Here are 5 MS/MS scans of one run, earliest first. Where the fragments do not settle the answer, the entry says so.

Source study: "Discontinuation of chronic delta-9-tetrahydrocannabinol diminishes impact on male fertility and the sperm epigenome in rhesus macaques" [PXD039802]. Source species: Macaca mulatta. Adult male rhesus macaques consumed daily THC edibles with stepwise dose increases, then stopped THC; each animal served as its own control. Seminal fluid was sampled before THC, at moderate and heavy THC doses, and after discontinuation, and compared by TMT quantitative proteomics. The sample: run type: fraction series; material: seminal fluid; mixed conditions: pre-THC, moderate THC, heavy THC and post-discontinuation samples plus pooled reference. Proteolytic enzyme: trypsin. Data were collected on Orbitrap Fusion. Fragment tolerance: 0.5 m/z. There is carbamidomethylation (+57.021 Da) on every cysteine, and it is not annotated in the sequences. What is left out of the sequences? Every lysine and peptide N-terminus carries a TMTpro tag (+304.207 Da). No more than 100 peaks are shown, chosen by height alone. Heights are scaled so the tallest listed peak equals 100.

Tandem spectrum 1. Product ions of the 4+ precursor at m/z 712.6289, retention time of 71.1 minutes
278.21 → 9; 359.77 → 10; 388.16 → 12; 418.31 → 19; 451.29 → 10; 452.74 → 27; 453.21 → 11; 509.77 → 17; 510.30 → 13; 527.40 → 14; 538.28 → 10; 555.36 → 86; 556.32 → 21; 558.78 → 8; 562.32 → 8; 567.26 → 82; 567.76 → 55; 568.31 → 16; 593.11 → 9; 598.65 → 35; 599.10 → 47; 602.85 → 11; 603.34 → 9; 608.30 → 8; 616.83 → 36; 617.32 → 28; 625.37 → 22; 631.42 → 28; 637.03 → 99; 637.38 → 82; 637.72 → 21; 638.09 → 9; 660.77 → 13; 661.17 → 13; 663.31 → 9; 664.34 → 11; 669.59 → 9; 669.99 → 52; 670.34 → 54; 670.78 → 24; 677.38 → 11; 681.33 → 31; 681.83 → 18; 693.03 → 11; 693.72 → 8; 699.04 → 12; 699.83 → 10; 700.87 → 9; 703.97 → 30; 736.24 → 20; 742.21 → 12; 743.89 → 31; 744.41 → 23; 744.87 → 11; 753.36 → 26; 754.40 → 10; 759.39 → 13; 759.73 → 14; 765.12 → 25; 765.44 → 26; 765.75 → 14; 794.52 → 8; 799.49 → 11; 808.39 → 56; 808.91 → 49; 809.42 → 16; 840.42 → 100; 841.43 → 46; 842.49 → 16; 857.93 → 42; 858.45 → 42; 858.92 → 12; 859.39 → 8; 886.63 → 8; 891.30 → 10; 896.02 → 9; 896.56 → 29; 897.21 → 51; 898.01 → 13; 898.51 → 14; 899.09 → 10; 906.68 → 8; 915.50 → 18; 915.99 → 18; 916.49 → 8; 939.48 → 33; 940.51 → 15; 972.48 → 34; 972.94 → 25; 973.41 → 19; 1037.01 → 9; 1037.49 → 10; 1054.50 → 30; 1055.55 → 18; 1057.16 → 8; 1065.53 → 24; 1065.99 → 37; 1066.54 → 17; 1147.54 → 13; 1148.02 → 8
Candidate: LHYGENDVQ[Deamidated]KDVSQSSIYR - 0.80; LHYGENDVQKDVSQ[Deamidated]SSIYR - 0.15
Observed mass: 2846.486 Da
Interpreted peaks for the leading candidate:
278.21  b2(2+)
359.77  b3(2+)
418.31  b1
451.29  y3
452.74  b5(2+)
509.77  b6(2+)
527.40  a2
538.28  y4
555.36  b2
556.32  b2 iso1
567.26  b7(2+)
608.30  y5-NH3
616.83  b8(2+)
625.37  y5
637.03  b11(3+)
670.34  b12(3+)
681.33  b9(2+)
743.89  y10(2+)
753.36  y6
754.40  y6 iso1
808.39  y11(2+)
840.42  y7
841.43  y7 iso1
858.45  y12(2+)
886.63  b5-H2O
915.50  y13(2+)
939.48  y8
940.51  y8 iso1
972.48  y14(2+)
1037.01  y15(2+)
1054.50  y9
1055.55  y9 iso1
1065.99  y16(2+)

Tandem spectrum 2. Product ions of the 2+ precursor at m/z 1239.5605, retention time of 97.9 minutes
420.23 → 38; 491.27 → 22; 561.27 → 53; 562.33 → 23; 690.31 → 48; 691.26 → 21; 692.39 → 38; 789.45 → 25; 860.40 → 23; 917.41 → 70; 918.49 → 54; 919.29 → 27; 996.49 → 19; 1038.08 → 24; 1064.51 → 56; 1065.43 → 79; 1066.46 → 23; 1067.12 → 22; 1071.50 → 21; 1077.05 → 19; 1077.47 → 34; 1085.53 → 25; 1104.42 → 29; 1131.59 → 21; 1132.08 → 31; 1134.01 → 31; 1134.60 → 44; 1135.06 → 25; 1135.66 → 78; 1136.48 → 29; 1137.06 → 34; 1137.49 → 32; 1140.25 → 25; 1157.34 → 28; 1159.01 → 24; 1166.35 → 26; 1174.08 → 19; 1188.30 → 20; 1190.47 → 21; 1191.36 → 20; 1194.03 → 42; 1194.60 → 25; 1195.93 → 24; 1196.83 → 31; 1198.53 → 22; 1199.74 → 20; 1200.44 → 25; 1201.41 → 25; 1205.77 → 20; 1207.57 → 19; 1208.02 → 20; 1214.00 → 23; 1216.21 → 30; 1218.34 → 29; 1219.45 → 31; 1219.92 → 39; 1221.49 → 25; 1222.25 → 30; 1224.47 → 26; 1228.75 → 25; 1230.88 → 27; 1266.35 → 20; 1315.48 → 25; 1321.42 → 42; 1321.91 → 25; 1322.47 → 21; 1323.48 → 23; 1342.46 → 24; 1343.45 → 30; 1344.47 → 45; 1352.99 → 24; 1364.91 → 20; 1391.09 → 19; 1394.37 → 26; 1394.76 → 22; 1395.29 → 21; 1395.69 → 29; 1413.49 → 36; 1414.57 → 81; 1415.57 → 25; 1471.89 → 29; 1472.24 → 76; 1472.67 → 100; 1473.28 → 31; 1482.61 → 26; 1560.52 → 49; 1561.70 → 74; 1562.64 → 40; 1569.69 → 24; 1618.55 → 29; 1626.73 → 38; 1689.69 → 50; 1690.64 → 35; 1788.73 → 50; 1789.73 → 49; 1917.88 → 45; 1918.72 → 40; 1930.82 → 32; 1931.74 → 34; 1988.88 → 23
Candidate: none found
Observed mass: 2477.106 Da

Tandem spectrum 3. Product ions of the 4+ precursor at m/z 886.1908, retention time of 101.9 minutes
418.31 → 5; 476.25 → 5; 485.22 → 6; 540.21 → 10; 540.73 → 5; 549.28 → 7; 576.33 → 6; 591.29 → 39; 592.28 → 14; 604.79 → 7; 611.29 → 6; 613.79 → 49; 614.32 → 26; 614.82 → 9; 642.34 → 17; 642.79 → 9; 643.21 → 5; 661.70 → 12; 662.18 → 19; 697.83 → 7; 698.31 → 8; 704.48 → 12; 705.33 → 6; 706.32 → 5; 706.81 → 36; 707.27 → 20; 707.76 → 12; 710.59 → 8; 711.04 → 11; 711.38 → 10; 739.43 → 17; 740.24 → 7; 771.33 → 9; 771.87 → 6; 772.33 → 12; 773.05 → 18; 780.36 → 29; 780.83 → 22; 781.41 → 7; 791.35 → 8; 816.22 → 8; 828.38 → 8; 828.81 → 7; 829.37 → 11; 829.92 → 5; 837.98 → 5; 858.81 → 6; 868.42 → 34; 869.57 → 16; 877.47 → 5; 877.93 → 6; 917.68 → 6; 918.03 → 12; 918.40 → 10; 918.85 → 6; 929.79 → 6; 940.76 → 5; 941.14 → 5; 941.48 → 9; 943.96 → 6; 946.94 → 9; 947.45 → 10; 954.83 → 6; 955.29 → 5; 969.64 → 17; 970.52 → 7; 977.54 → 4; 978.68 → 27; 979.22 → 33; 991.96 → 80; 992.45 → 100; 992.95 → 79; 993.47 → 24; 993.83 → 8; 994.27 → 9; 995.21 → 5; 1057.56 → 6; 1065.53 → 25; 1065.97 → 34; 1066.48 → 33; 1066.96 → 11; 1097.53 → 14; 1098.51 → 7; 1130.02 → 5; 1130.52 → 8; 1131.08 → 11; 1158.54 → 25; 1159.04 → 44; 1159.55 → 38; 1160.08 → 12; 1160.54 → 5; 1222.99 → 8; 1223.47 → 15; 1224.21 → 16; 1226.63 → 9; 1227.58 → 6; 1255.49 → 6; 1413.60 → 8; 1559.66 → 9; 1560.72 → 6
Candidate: LTGYETQEGEFPMVNN[Deamidated]GHTVQISLPSTMR - 0.85; LTGYETQEGEFPMVNNGHTVQ[Deamidated]ISLPSTMR - 0.05; LTGYETQEGEFPMVN[Deamidated]NGHTVQISLPSTMR - 0.05
Chemical formula: C147[13C]7H242N38[15N]2O51S2 | Monoisotopic mass: 3540.7190 Da | Bond coverage: 16 of 28 | From protein: Carbonic anhydrase (CA6, F7GGG0) | Observed mass: 3540.734 Da | Order not shown by the fragments: T2-G3, P12-M13, N16-I22, P25-R29
Interpreted peaks for the leading candidate:
418.31  b1
476.25  y4-H2O
576.33  b3
591.29  y5
592.28  y5 iso1
613.79  b8(2+)
704.48  y6
705.33  y6 iso1
706.81  b10(2+)
711.04  y19(3+)
739.43  b4
740.24  b4 iso1
771.33  y14(2+)
773.05  y21(3+)
791.35  y7
828.38  y15(2+)
868.42  b5
869.57  b5 iso1
877.93  y16(2+)
941.48  a6
969.64  b6
970.52  b6 iso1
992.45  y18(2+)
1065.97  y19(2+)
1097.53  b7
1098.51  b7 iso1
1130.52  y20(2+)
1159.04  y21(2+)
1223.47  y22(2+)
1226.63  b8
1227.58  b8 iso1
1559.66  b11
1560.72  b11 iso1

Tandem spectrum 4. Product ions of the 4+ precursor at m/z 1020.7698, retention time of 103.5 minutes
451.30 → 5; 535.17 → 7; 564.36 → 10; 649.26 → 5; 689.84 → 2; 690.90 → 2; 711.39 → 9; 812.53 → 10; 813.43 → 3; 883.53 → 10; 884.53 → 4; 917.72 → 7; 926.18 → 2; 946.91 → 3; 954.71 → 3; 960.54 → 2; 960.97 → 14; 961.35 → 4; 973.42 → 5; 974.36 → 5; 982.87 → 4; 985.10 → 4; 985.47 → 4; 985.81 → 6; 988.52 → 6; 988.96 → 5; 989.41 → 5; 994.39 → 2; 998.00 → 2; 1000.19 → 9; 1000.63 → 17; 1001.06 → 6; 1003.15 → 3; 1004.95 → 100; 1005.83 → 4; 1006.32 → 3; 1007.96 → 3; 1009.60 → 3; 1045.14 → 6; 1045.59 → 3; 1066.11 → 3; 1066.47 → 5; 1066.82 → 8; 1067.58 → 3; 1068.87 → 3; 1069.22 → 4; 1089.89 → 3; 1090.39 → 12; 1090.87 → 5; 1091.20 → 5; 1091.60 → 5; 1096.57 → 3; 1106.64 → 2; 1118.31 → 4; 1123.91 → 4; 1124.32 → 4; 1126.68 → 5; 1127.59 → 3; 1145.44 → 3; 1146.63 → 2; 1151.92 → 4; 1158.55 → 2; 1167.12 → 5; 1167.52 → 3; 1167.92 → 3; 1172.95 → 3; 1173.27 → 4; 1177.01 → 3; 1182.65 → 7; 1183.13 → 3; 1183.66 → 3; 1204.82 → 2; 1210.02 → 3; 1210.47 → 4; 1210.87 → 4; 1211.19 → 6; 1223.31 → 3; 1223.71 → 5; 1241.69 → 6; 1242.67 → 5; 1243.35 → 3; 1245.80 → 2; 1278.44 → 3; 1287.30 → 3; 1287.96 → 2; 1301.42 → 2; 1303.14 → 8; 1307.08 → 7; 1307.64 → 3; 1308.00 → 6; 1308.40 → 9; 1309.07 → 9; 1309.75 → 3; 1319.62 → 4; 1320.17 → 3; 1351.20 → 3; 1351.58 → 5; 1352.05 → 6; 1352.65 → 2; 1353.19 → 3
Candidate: DDNPNLPPLVRPEVDVM[Oxidation]CTAFHDNEATFLK selected as M+1 - 0.50; DDNPN[Deamidated]LPPLVRPEVDVM[Oxidation]CTAFHDNEATFLK - 0.25; DDNPNLPPLVR[Deamidated]PEVDVM[Oxidation]CTAFHDNEATFLK - 0.05
Observed mass: 4079.050 Da (M+1 peak)
Interpreted peaks for the leading candidate:
451.30  y1
535.17  b2
564.36  y2
649.26  b3
711.39  y3
812.53  y4
813.43  y4 iso1
883.53  y5
884.53  y5 iso1
973.42  b6
1126.68  y7
1127.59  y7 iso1
1167.52  b8
1241.69  y8
1242.67  y8 iso1

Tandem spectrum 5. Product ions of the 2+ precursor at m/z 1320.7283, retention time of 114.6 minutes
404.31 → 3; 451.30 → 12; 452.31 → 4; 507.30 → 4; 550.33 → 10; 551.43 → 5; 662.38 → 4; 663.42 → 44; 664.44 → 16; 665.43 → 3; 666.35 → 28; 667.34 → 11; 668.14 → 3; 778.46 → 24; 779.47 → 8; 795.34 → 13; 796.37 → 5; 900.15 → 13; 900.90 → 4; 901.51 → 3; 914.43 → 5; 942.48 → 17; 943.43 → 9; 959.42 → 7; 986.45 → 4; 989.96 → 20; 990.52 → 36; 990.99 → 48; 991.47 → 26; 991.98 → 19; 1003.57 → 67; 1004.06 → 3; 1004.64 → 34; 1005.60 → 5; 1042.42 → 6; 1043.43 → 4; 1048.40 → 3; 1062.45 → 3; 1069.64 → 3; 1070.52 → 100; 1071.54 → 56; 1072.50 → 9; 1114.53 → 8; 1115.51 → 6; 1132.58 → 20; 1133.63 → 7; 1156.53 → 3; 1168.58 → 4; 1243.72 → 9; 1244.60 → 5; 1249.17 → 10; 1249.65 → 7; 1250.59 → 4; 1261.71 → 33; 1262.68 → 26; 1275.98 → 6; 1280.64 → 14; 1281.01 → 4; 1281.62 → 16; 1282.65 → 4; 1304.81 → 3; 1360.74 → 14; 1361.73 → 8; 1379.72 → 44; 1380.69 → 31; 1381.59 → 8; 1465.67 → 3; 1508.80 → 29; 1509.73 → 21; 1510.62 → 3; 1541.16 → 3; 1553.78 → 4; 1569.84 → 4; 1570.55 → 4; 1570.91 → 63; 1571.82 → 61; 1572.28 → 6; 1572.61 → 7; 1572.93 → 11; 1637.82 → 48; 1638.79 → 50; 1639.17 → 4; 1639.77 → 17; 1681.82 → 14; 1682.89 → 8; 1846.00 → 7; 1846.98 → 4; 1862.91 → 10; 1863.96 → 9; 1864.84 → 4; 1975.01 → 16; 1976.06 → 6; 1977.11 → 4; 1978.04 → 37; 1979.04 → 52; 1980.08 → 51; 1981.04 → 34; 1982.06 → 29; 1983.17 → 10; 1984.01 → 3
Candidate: VFDEFQPLVEEPQN[Deamidated]LVK - 0.98
Chemical formula: C110[13C]14H192N22[15N]4O36 | Monoisotopic mass: 2639.4344 Da | Bond coverage: 13 of 16 | Observed mass: 2639.442 Da | Order not shown by the fragments: F2-D3, P7-L8, P12-Q13
Interpreted peaks:
404.31  b1
451.30  y1
452.31  y1 iso1
550.33  y2
663.42  y3
664.44  y3 iso1
666.35  b3
667.34  b3 iso1
778.46  y4
779.47  y4 iso1
795.34  b4
796.37  b4 iso1
914.43  a5
942.48  b5
943.43  b5 iso1
1003.57  y6
1070.52  b6
1071.54  b6 iso1
1114.53  y7-H2O
1132.58  y7
1133.63  y7 iso1
1243.72  y8-H2O
1261.71  y8
1280.64  b8
1360.74  y9
1379.72  b9
1380.69  b9 iso1
1508.80  b10
1509.73  b10 iso1
1553.78  y11-NH3
1570.91  y11
1571.82  y11 iso1
1637.82  b11
1638.79  b11 iso1
1681.82  y12-NH3
1682.89  y12-NH3 iso1
1846.00  y13
1846.98  y13 iso1
1862.91  b13
1863.96  b13 iso1
1975.01  y14
1976.06  y14 iso1
1978.04  b14
1979.04  b14 iso1